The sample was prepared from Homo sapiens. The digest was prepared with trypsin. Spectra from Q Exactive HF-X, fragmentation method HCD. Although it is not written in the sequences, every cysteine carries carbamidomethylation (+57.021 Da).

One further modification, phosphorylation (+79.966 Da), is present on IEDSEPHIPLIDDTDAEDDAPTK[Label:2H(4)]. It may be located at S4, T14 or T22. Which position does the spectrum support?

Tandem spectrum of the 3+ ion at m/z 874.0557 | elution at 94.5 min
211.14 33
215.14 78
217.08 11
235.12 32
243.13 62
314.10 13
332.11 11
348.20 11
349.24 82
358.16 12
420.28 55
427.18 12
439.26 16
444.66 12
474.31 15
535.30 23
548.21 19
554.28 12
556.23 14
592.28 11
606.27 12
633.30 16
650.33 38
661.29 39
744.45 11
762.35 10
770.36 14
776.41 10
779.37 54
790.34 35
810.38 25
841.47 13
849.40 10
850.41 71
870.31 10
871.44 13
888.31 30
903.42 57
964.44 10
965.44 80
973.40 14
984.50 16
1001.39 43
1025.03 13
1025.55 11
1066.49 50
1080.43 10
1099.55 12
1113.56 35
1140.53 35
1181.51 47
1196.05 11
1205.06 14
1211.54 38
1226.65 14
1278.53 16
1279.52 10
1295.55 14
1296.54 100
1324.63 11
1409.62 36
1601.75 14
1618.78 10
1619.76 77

The location is S4: IEDS[Phospho]EPHIPLIDDTDAEDDAPTK[Label:2H(4)]. y10 at 1066.49, y12 at 1296.54 and y15 at 1619.76 will fit S4 but will not fit T14. y3 at 349.24, y9 at 965.44 and y12 at 1296.54: consistent with S4, not with T22.

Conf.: confident
Fragment matches: 211.14 = internal IP, 215.14 = a2, 217.08 = internal DT, 235.12 = internal PH, 243.13 = b2, 314.10 = internal DDT-H2O, 332.11 = internal DDT, 348.20 = internal PHI, 349.24 = y3, 358.16 = b3, 420.28 = y4, 427.18 = b4-H3PO4, 439.26 = internal PLID, 444.66 = b7 2+, 535.30 = y5, 554.28 = internal PLIDD, 556.23 = b5-H3PO4, 606.27 = b10 2+, 633.30 = y6-NH3, 650.33 = y6, 762.35 = y7-NH3, 779.37 = y7, 790.34 = b7-H3PO4, 810.38 = y15 2+, 850.41 = y8, 870.31 = b7-H2O, 888.31 = b7, 903.42 = b8-H3PO4, 965.44 = y9, 973.40 = a8, 1001.39 = b8, 1066.49 = y10, 1080.43 = b9-H2O, 1113.56 = b10-H3PO4, 1140.53 = y21-H3PO4 2+, 1181.51 = y11, 1205.06 = y22-H3PO4 2+, 1211.54 = b10, 1226.65 = b11-H3PO4, 1278.53 = y12-H2O, 1279.52 = y12-NH3, 1296.54 = y12, 1324.63 = b11, 1409.62 = y13, 1601.75 = y15-H2O, 1619.76 = y15